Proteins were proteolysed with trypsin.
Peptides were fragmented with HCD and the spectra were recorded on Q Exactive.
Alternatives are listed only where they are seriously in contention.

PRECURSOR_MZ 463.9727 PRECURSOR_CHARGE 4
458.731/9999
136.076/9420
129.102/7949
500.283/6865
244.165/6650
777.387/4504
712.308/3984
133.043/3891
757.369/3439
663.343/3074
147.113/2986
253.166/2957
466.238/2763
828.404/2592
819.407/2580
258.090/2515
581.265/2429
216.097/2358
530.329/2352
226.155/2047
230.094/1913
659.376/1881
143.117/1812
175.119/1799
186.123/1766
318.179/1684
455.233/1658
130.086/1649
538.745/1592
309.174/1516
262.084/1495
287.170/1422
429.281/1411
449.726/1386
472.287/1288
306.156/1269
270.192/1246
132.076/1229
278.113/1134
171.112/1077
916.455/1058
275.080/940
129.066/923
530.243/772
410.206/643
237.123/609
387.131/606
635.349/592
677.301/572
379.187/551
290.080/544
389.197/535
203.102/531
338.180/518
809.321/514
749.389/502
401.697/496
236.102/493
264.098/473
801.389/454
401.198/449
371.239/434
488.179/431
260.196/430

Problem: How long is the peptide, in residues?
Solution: A total of 15 residues.

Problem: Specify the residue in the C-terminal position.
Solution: It is lysine (K).

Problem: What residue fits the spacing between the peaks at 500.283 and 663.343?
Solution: Delta = 163.060; match: tyrosine (Y) (residue mass 163.063).

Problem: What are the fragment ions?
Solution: 147.11 (y1 +K) | 244.17 (y2 +P) | 429.28 (y4 +GK) | 530.33 (y5 +T) | 659.38 (y6 +E) | 819.41 (y7 +C[Carbamidomethyl]) | 410.21 (y7^2) | 916.46 (y8 +P) | 458.73 (y8^2) | 306.16 (y8^3) | 538.75 (y9^2 +C[Carbamidomethyl]) | 677.30 (y11^2 +YN) | 270.19 (b2 +IR) | 371.24 (b3 +T) | 186.12 (b3^2) | 500.28 (b4 +E) | 663.34 (b5 +Y) | 777.39 (b6 +N) | 389.20 (b6^2) | 129.10 (y1-H2O) | 130.09 (y1-NH3) | 226.16 (y2-H2O) | 801.39 (y7-H2O) | 401.20 (y7-H2O^2) | 449.73 (y8-H2O^2) | 253.17 (b2-NH3) | 472.29 (a4) | 635.35 (a5) | 749.39 (a6) | 230.09 (C[Carbamidomethyl]P-CO internal) | 258.09 (C[Carbamidomethyl]P internal) | 262.08 (C[Carbamidomethyl]E-CO internal) | 275.08 (NC[Carbamidomethyl] internal) | 278.11 (YN internal) | 287.17 (TGK internal) | 290.08 (C[Carbamidomethyl]E internal) | 387.13 (PC[Carbamidomethyl]E internal) | 488.18 (PC[Carbamidomethyl]ET internal) | 133.04 (immonium C(cam)) | 136.08 (immonium Y)

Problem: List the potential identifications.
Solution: IRTEYNC[Carbamidomethyl]PC[Carbamidomethyl]ETGKPK - high, 99%